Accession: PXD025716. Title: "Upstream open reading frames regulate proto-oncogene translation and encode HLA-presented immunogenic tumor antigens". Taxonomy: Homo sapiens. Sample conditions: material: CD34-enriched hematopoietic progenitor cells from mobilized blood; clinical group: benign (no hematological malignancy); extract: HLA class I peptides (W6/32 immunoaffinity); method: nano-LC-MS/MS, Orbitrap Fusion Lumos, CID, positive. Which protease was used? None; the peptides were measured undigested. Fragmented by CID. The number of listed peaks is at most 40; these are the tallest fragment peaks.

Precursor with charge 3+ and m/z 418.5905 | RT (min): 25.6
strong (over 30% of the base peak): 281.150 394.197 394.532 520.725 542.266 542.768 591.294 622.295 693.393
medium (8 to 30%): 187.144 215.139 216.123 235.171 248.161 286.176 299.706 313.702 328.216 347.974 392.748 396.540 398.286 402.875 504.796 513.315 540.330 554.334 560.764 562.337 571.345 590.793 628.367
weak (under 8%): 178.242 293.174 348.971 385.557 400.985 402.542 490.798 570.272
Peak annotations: 571.345 -> y5+; 286.176 -> y5++; 628.367 -> y6+ +G; 398.286 -> b3+ +RLK; 513.315 -> b4+ +D; 313.702 -> b5++ +I; 504.796 -> b9++; 554.334 -> b10++ +V; 540.330 -> y10-H2O++
Hits:
1. RLKDIGPEVVK (99%)
Modifications: none | Formula: C56H100N16O16 | Precursor mass error: -0.5 ppm | Matched intensity: 16% | Cleavages seen: 6 of 10 | From protein: Peroxisomal multifunctional enzyme type 2 (HSD17B4, P51659) | Location: 634-644 | Species: Homo sapiens | Measured neutral mass: 1252.750 Da | Stretches of unproven order: R1-K3, P7-V9